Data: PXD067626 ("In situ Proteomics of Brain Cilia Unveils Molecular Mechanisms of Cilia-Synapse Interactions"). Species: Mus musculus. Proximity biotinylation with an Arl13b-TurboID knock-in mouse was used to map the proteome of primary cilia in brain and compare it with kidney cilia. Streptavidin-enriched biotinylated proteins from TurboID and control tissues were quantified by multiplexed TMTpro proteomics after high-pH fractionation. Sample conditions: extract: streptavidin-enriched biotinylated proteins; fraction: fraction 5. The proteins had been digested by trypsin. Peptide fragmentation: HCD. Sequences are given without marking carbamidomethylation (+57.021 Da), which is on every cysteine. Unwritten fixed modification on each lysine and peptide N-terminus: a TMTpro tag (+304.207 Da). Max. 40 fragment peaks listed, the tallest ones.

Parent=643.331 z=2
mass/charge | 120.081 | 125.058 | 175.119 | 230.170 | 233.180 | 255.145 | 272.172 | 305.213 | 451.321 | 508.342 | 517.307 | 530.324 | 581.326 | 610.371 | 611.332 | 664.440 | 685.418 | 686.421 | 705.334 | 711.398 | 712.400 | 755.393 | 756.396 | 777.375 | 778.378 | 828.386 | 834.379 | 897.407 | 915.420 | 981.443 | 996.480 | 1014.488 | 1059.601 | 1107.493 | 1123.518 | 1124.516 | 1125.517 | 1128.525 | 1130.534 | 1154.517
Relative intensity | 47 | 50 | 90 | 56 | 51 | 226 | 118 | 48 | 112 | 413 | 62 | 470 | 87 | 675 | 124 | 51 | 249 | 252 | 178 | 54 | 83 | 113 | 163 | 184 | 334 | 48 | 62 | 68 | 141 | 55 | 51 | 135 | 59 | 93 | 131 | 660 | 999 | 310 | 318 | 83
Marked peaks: imm F = 120.081 | y1 = 175.119 | y2-17 = 255.145 | y2 = 272.172 | intact tag = 305.213 | b2 = 581.326 | y6 = 705.334 | b4 = 828.386 | y7 = 834.379 | b5-18 = 897.407 | b5 = 915.420 | b6-18 = 996.480 | b6 = 1014.488
Assignment: FESCSVPR
Estimated probability: 99%
PTMs: only the fixed ones
Calculated mass: 1284.6457 Da
Share of listed intensity explained: 17%
Backbone bonds with an ion: 6 of 7
Species: Mus musculus
Precursor neutral mass: 1284.647 Da
Residues whose order the peaks leave open: S3-C4